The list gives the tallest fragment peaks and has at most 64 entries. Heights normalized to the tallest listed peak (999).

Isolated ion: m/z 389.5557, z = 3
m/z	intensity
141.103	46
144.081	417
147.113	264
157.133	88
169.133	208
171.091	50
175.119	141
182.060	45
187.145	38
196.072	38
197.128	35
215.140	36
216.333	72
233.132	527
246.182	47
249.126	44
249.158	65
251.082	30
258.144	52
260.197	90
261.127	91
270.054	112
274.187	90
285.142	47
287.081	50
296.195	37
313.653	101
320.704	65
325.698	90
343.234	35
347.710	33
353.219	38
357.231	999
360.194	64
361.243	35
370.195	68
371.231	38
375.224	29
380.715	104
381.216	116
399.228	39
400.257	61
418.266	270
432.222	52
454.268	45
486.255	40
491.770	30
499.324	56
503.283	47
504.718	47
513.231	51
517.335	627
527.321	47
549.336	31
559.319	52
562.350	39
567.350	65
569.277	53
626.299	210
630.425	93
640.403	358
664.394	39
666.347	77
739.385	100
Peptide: ALANHSDLVVK, probability 0.90
PTMs: none | Error: -0.2 ppm | Matched intensity: 7% | Bond coverage: 4 of 10 | Protein match: Armadillo repeat containing X-linked 1 (ARMCX1, Q17QN5) | Position in protein: 433-443 | Species: Bos taurus | Measured neutral mass: 1165.645 Da | Residues whose order the peaks leave open: A1-L2, A3-N4, H5-V9
Fragment matches:
mz,ion
147.113,y1 +K
246.182,y2 +V
399.228,y7++
491.770,y9++ +AN
157.133,a2
Likely also present: M(ox)IVGTLK (2+, m/z 389.23): y2 260.197, b2 261.127, b3 360.194, y3 361.243, y4 418.266, y5 517.335

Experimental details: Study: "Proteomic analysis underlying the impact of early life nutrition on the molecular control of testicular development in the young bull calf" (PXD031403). The sample was sourced from Bos taurus. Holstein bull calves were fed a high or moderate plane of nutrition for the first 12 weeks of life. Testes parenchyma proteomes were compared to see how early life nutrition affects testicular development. Sample conditions: material: testes parenchyma. The enzyme used for digestion was trypsin. Spectra from Q Exactive, fragmentation method HCD.